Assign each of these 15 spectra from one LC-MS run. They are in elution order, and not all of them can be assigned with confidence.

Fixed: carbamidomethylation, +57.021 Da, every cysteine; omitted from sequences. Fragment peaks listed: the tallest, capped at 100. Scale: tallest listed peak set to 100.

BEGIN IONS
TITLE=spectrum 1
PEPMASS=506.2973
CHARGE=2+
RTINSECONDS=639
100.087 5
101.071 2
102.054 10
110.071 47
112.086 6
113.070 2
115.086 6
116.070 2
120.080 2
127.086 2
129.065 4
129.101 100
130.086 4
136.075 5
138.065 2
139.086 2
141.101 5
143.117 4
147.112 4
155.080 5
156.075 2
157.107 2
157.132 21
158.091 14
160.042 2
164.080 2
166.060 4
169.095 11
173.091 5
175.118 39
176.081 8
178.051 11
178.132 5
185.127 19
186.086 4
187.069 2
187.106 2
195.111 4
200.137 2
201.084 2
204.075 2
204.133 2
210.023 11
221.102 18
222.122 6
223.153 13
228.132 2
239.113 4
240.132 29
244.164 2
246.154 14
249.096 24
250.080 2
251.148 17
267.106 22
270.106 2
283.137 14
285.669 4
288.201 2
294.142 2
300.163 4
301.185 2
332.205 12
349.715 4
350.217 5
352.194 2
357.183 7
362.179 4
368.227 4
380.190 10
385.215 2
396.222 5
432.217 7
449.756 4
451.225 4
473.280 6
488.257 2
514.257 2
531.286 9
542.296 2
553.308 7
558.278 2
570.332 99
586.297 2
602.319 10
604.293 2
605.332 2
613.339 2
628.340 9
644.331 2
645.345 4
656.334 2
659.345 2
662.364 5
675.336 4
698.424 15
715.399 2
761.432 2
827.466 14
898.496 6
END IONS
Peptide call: LAEKPANLR
Match probability: 98%
Alternative assignments: none close
Modified residues: none
Molecular formula: C44H78N14O13
Matched peaks:
m/z 175.118: y1
m/z 288.201: y2
m/z 473.280: y4
m/z 570.332: y5
m/z 285.669: y5++
m/z 698.424: y6
m/z 349.715: y6++
m/z 827.466: y7
m/z 898.496: y8
m/z 449.756: y8++
m/z 185.127: b2
m/z 157.107: y1-H2O
m/z 158.091: y1-NH3
m/z 385.215: y3-NH3
m/z 553.308: y5-NH3
m/z 157.132: a2
m/z 283.137: int PAN
m/z 396.222: int PANL
m/z 102.054: E immonium
m/z 112.086: R-NH3 immonium

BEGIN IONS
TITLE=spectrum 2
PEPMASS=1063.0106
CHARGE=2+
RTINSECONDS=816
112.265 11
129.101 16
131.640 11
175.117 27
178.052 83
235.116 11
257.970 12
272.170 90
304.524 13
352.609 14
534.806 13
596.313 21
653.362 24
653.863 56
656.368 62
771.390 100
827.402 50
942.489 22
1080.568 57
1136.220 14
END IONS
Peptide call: unassigned

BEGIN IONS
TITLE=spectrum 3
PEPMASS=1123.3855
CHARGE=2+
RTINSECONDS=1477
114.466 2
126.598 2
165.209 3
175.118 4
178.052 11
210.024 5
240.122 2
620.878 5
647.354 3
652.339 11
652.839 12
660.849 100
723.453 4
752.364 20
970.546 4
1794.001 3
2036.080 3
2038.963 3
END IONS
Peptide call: no peptide assigned

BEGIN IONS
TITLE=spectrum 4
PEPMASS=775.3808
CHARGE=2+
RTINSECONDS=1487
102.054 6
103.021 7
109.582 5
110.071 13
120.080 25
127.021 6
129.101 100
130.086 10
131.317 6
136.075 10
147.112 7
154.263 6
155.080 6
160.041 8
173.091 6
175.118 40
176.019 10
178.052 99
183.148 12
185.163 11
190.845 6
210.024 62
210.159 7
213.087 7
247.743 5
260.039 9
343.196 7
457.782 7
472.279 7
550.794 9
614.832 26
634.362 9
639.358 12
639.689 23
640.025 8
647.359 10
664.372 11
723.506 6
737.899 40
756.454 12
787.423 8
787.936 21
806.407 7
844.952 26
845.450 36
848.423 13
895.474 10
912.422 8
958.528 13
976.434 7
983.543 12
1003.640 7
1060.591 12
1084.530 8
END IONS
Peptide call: unknown

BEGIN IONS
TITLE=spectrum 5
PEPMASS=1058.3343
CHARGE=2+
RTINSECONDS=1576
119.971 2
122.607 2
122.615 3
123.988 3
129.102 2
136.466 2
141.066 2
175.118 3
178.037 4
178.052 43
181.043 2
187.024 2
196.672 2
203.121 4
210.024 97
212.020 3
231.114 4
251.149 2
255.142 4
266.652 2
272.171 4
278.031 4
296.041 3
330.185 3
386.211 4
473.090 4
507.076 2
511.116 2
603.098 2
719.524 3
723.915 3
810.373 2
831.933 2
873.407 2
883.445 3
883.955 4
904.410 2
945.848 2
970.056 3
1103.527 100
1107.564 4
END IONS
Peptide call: not identified

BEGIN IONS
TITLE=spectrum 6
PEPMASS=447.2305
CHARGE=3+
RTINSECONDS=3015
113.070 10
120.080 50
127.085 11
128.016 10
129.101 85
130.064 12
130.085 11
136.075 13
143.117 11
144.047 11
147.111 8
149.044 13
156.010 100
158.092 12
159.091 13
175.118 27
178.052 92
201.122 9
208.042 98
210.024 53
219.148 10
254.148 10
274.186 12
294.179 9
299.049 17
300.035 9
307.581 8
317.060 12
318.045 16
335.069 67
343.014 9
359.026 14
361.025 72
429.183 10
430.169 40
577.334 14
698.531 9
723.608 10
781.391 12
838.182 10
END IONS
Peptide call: no reliable match

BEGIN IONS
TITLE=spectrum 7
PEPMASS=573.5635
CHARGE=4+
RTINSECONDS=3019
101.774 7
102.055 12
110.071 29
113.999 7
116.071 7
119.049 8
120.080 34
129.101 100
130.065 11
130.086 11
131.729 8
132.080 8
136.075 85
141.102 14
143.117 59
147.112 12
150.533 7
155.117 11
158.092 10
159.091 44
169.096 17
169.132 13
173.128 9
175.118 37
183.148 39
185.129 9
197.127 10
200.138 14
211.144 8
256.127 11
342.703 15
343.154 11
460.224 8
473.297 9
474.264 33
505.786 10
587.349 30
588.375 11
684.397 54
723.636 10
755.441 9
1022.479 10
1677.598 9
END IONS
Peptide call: no confident match

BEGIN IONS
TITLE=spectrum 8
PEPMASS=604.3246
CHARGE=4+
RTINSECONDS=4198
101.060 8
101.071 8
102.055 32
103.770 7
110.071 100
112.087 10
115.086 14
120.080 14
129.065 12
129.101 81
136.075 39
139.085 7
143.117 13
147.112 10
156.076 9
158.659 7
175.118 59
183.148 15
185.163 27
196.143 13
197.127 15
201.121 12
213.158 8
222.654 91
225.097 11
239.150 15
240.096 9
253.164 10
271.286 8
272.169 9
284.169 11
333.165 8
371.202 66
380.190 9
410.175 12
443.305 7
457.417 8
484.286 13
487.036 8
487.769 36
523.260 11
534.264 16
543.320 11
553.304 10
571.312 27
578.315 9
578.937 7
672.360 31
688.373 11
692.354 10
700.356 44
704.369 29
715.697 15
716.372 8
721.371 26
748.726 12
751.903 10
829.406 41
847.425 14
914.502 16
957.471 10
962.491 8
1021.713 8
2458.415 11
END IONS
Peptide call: NGTHIVSVVDVHLEPLGLYSHK
Match probability: 90%
Alternative assignments: none close
Modified residues: none
Molecular formula: C109H172N30O32
Matched peaks:
m/z 147.112: y1
m/z 284.169: y2
m/z 371.202: y3
m/z 534.264: y4
m/z 704.369: y6
m/z 914.502: y8
m/z 410.175: b4
m/z 523.260: b5
m/z 129.101: y1-H2O
m/z 688.373: y12-NH3++
m/z 380.190: int HLE
m/z 102.055: E immonium
m/z 110.071: H immonium
m/z 136.075: Y immonium

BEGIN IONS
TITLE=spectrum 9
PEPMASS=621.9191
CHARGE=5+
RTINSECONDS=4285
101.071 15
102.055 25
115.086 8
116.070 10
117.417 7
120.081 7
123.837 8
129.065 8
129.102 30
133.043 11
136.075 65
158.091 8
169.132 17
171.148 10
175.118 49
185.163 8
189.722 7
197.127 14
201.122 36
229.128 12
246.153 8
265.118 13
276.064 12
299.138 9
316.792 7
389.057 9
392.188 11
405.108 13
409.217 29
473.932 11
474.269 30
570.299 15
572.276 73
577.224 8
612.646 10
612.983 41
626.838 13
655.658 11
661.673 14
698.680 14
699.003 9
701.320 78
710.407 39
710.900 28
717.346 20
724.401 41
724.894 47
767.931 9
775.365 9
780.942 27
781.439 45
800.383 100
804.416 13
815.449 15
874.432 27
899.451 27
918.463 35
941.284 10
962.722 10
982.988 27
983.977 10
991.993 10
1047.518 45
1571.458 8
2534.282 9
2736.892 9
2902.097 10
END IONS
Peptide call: not identified

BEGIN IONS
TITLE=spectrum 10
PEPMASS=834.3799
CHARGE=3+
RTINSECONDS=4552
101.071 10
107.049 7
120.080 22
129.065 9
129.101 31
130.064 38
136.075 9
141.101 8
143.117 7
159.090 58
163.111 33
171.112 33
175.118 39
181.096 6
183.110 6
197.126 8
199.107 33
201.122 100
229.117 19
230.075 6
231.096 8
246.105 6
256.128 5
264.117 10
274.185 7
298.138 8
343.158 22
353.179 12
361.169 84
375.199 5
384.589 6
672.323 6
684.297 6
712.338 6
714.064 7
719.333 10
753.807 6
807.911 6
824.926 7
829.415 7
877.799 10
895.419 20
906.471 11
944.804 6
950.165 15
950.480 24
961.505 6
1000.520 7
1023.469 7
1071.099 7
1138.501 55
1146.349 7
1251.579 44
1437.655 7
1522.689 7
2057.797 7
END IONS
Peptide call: [Gln->pyro-Glu]-QIQADRAEQDLWTEATDSVPTGS
Match probability: 90%
Alternative assignments: none close
Modified residues: cyclisation to pyroglutamate on the N-terminus
Molecular formula: C105H161N29O42
Matched peaks:
m/z 264.117: y3
m/z 361.169: y4
m/z 353.179: b3
m/z 895.419: b8
m/z 1023.469: b9
m/z 1138.501: b10
m/z 1251.579: b11
m/z 1437.655: b12
m/z 719.333: b12++
m/z 246.105: y3-H2O
m/z 343.158: y4-H2O
m/z 197.126: a2
m/z 256.128: int PTG
m/z 101.071: Q immonium
m/z 159.090: W immonium

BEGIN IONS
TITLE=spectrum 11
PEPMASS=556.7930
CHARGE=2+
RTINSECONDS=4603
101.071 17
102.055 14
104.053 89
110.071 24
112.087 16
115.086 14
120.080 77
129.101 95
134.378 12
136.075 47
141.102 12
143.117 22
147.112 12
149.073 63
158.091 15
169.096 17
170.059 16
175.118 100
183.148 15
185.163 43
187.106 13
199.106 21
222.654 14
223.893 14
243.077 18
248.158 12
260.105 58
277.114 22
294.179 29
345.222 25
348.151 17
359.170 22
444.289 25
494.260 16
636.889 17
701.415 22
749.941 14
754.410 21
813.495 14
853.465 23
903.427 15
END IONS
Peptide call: MQVIFEAFK
Match probability: 80%
Alternative assignments: none close
Matched peaks:
m/z 147.112: y1
m/z 294.179: y2
m/z 494.260: y4
m/z 754.410: y6
m/z 853.465: y7
m/z 260.105: b2
m/z 359.170: b3
m/z 129.101: y1-H2O
m/z 243.077: b2-NH3
m/z 348.151: int FEA
m/z 101.071: Q immonium
m/z 102.055: E immonium
m/z 104.053: M immonium
m/z 120.080: F immonium

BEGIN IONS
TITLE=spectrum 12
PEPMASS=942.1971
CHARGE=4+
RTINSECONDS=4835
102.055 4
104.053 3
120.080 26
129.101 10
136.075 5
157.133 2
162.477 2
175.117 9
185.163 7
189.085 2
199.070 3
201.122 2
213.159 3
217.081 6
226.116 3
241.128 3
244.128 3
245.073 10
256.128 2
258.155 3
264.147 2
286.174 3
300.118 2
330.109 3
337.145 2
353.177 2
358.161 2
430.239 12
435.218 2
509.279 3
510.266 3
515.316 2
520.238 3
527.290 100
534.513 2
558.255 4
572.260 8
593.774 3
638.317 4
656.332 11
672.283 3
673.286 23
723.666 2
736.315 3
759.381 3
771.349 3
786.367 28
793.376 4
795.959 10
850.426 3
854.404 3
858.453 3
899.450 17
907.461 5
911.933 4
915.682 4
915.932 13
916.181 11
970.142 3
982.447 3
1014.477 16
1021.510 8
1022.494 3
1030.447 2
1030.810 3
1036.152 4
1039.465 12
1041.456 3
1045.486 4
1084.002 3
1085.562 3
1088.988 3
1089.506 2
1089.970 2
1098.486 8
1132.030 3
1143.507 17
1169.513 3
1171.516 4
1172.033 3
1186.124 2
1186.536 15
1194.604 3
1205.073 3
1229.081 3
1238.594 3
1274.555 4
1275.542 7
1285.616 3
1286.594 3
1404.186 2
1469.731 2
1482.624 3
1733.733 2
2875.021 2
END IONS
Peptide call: TREGNDLIDEMSESGVIDK[Acetyl]TALVFGQM[Oxidation]DEPPGTR
Match probability: 80%
Alternative assignments: TREGNDLIDEM[Oxidation]SESGVIDK[Acetyl]TALVFGQMDEPPGTR [10%]
Too few site-determining ions to place the modification firmly.
Matched peaks (first sequence):
m/z 175.117: y1
m/z 430.239: y4
m/z 527.290: y5
m/z 264.147: y5++
m/z 656.332: y6
m/z 771.349: y7
m/z 759.381: y21+++
m/z 258.155: b2
m/z 558.255: b5
m/z 673.286: b6
m/z 337.145: b6++
m/z 786.367: b7
m/z 899.450: b8
m/z 1014.477: b9
m/z 1143.507: b10
m/z 572.260: b10++
m/z 1274.555: b11
m/z 1733.733: b16
m/z 509.279: y5-H2O
m/z 510.266: y5-NH3
m/z 638.317: y6-H2O
m/z 982.447: y9-CH4SO
m/z 1039.465: y10-CH4SO
m/z 1186.536: y11-CH4SO
m/z 1469.731: y14-CH4SO
m/z 241.128: b2-NH3
m/z 672.283: b12-H2O++
m/z 185.163: int VI-CO
m/z 189.085: int SE-CO
m/z 199.070: int SE-H2O
m/z 213.159: int VI
m/z 217.081: int SE
m/z 226.116: int SGV-H2O
m/z 244.128: int SGV
m/z 245.073: int DE
m/z 256.128: int PGT
m/z 286.174: int TAL
m/z 353.177: int PPGT
m/z 102.055: E immonium
m/z 104.053: M immonium
m/z 120.080: F immonium

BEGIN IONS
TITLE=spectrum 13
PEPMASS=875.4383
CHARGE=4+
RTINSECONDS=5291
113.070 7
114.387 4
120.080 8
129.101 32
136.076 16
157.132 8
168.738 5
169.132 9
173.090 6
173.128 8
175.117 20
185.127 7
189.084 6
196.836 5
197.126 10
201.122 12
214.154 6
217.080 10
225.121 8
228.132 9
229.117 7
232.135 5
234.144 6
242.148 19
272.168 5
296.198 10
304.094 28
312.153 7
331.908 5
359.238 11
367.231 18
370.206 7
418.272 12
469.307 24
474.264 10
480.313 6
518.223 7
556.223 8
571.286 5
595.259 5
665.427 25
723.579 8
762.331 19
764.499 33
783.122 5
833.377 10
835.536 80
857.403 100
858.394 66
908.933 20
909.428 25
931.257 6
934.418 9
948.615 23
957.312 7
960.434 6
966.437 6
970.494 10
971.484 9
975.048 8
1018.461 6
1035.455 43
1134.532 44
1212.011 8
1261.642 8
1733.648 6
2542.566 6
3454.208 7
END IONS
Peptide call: KLNIPVVAILDTNCDPDEVDHK[Acetyl]IPGNDDAIR
Match probability: 90%
Alternative assignments: none close
Modified residues: acetylation on K22
Molecular formula: C150H244N42O52S
Matched peaks:
m/z 175.117: y1
m/z 359.238: y3
m/z 474.264: y4
m/z 857.403: y8
m/z 970.494: y9
m/z 469.307: b4
m/z 665.427: b6
m/z 764.499: b7
m/z 835.536: b8
m/z 418.272: b8++
m/z 948.615: b9
m/z 571.286: y5-H2O
m/z 367.231: int PVVA
m/z 480.313: int PVVAI
m/z 556.223: int PDEVD

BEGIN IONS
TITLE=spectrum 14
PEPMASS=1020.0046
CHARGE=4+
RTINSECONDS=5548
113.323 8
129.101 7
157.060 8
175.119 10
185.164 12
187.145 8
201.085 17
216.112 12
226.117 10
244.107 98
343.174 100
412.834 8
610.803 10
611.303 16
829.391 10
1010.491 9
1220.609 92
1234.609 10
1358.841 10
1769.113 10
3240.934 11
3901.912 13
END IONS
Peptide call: none found

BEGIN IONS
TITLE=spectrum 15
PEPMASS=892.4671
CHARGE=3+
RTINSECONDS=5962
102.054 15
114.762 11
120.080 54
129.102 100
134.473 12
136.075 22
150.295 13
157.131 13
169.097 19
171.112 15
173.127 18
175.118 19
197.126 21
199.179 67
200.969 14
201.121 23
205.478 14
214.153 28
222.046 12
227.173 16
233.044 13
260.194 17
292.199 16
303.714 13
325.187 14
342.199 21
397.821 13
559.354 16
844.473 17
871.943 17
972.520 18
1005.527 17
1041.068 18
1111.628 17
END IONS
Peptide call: not identified

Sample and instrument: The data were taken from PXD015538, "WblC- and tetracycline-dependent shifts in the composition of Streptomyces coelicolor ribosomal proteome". The sample derives from Streptomyces coelicolor A3(2). Sample details: strain: A3(2); material: 70S ribosome fraction; genotype: wild type; treatment: untreated. The proteins underwent trypsin digestion. Setup: Q Exactive, HCD.